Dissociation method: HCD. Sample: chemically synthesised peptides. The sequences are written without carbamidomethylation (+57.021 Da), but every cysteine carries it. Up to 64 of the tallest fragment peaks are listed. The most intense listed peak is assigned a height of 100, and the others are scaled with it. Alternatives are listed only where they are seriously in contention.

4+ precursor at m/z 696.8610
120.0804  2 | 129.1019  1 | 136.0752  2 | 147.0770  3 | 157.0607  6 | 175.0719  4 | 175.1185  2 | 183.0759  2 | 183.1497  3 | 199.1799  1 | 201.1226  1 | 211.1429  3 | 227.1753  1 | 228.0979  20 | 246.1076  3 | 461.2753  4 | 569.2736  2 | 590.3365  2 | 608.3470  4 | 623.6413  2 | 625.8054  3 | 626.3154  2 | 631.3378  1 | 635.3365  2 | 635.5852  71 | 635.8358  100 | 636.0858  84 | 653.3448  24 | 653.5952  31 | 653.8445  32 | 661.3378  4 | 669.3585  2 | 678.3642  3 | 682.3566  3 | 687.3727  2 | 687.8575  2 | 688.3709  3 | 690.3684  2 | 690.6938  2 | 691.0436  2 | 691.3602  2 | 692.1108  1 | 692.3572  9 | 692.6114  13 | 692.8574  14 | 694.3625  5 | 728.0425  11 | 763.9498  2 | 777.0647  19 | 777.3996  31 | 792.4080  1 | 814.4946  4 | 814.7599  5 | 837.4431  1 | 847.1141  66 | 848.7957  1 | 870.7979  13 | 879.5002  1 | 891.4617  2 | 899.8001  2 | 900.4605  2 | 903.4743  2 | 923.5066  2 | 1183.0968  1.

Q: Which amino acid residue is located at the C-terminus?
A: Arginine (R).

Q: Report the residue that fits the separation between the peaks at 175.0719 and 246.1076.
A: The gap amounts to 71.0357; the matching residue is alanine (A) at residue mass 71.0371.

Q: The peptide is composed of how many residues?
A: 25 residues in total.

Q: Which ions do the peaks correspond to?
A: 175.12 y1, 569.27 y10++, 625.81 y11++, 682.36 y12++, 623.64 y16+++, 661.34 y17+++, 694.36 y18+++, 728.04 y19+++, 777.06 y20+++, 814.76 y21+++, 847.11 y22+++, 635.59 y22++++, 870.80 y23+++, 653.34 y23++++, 899.80 y24+++, 175.07 b2, 246.11 b3, 157.06 b2-H2O, 228.10 b3-H2O, 147.08 a2, 692.36 prec-H2O++++, 692.61 prec-NH3++++, 461.28 internal IFTV, 120.08 Imm-F, 136.08 Imm-Y, 635.84 y22++++ M+1, 636.09 y22++++ M+2, 653.60 y23++++ M+1, 653.84 y23++++ M+2, 692.86 prec-NH3++++ M+1, 777.40 y20+++ M+1

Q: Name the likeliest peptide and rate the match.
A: SSAPIFTVIMSRMILGEYTGRPSDR
Est. probability: 99%
Alternative assignments: none